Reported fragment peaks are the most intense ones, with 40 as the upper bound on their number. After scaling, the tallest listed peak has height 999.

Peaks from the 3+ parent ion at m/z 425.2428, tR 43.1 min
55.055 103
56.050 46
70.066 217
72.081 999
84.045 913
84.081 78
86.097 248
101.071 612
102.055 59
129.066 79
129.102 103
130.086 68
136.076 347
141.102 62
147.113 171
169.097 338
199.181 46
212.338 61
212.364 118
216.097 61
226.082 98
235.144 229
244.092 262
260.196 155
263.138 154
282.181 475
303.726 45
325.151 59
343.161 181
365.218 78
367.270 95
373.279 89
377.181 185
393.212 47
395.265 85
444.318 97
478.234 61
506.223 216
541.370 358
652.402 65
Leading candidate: YVNEVQPALIK (0.99)
Elemental formula: C59H96N14O17
Precursor mass error: -1.0 ppm
Share of listed intensity explained: 90%
Bonds covered: 8 of 10
Neutral mass: 1272.707 Da
Order taken from the database: Y1-V2, V5-Q6
Fragment annotation:
55.055 103 unknown
56.050 46 unknown
70.066 217 imm(P)
72.081 999 imm(V)
84.045 913 imm(E-H2O)
84.081 78 imm(K-NH3)
86.097 248 imm(L/I)
101.071 612 imm(Q)
102.055 59 imm(E)
129.066 79 unknown
129.102 103 y1-H2O+
130.086 68 y1-NH3+
136.076 347 imm(Y)
141.102 62 internal-PA-CO
147.113 171 y1+
169.097 338 internal-PA
199.181 46 unknown
212.338 61 unknown
212.364 118 unknown
216.097 61 internal-NE-CO
226.082 98 internal-NE-H2O
235.144 229 a2+
244.092 262 internal-NE
260.196 155 y2+
263.138 154 b2+
282.181 475 internal-PAL
303.726 45 unknown
325.151 59 internal-VNE-H2O
343.161 181 internal-VNE
365.218 78 unknown
367.270 95 unknown
373.279 89 y3+
377.181 185 b3+
393.212 47 unknown
395.265 85 internal-PALI
444.318 97 y4+
478.234 61 unknown
506.223 216 b4+
541.370 358 y5+
652.402 65 y6-NH3+

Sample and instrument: Species: Fructobacillus tropaeoli. The study examines how the lactic acid bacterium Fructobacillus tropaeoli CRL 2034 makes selenoproteins. Cells were grown with 0 or 5 ppm selenium, and their cell-free extracts were separated by size-exclusion chromatography with selenium detection by ICP-MS. The main selenium peak was then digested and analysed by shotgun proteomics. Conditions of this sample: strain: CRL 2034; material: cell-free extract; medium: MRSf; time: 24 h growth; extract: size-exclusion chromatography selenium peak fraction, trypsin digest. Digestion: trypsin. Spectra were acquired by HCD fragmentation; the instrument was Q Exactive HF.